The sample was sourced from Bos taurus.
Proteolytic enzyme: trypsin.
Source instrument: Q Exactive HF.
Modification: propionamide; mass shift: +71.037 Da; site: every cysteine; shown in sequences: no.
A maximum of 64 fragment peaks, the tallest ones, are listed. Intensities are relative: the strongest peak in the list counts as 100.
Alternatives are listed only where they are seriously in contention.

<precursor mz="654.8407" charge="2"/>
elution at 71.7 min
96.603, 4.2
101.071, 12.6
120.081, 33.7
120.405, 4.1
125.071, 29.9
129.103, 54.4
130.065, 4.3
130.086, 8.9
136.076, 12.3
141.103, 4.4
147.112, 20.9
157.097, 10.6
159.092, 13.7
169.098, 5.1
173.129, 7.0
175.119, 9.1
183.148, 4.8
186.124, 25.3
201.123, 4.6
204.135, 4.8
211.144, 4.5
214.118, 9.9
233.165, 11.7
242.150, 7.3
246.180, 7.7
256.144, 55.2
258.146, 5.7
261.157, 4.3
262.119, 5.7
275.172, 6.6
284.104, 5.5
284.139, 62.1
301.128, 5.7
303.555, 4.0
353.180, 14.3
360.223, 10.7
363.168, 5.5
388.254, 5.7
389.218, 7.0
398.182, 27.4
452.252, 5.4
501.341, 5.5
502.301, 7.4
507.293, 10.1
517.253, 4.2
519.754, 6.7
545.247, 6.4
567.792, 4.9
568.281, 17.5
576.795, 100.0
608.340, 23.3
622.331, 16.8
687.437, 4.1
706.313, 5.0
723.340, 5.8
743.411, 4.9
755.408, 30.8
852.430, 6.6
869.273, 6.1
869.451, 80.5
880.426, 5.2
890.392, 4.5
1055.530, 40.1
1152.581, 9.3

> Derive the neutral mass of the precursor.
1307.667 Da, which is the difference m/z − 1.00728 multiplied by 2.

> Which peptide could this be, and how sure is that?
GVPWNFTFNVK - almost certain

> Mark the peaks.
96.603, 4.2 [none]
101.071, 12.6 [none]
120.081, 33.7 [imm F]
120.405, 4.1 [none]
125.071, 29.9 [none]
129.103, 54.4 [a2]
130.065, 4.3 [none]
130.086, 8.9 [y1-NH3]
136.076, 12.3 [none]
141.103, 4.4 [none]
147.112, 20.9 [y1]
157.097, 10.6 [b2]
159.092, 13.7 [imm W]
169.098, 5.1 [none]
173.129, 7.0 [none]
175.119, 9.1 [none]
183.148, 4.8 [none]
186.124, 25.3 [int NV-CO]
201.123, 4.6 [none]
204.135, 4.8 [none]
211.144, 4.5 [none]
214.118, 9.9 [int NV]
233.165, 11.7 [none]
242.150, 7.3 [none]
246.180, 7.7 [y2]
256.144, 55.2 [int PW-CO]
258.146, 5.7 [none]
261.157, 4.3 [none]
262.119, 5.7 [int NF]
275.172, 6.6 [none]
284.104, 5.5 [none]
284.139, 62.1 [int PW]
301.128, 5.7 [int WN]
303.555, 4.0 [none]
353.180, 14.3 [none]
360.223, 10.7 [y3]
363.168, 5.5 [int NFT]
388.254, 5.7 [none]
389.218, 7.0 [none]
398.182, 27.4 [int PWN]
452.252, 5.4 [none]
501.341, 5.5 [none]
502.301, 7.4 [none]
507.293, 10.1 [y4]
517.253, 4.2 [none]
519.754, 6.7 [y8-NH3++]
545.247, 6.4 [int PWNF]
567.792, 4.9 [y9-H2O++]
568.281, 17.5 [y9-NH3++]
576.795, 100.0 [y9++]
608.340, 23.3 [y5]
622.331, 16.8 [none]
687.437, 4.1 [none]
706.313, 5.0 [none]
723.340, 5.8 [none]
743.411, 4.9 [none]
755.408, 30.8 [y6]
852.430, 6.6 [y7-NH3]
869.273, 6.1 [none]
869.451, 80.5 [y7]
880.426, 5.2 [none]
890.392, 4.5 [none]
1055.530, 40.1 [y8]
1152.581, 9.3 [y9]

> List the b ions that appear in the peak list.
b2.

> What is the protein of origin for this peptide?
Protein 4.1 (EPB41, Q9N179), residues 68 to 78.

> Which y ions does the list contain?
y1, y2, y3, y4, y5, y6, y7, y8 and y9.

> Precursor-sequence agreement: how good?
By calculation the m/z is 654.8404, which means an error of +0.5 ppm.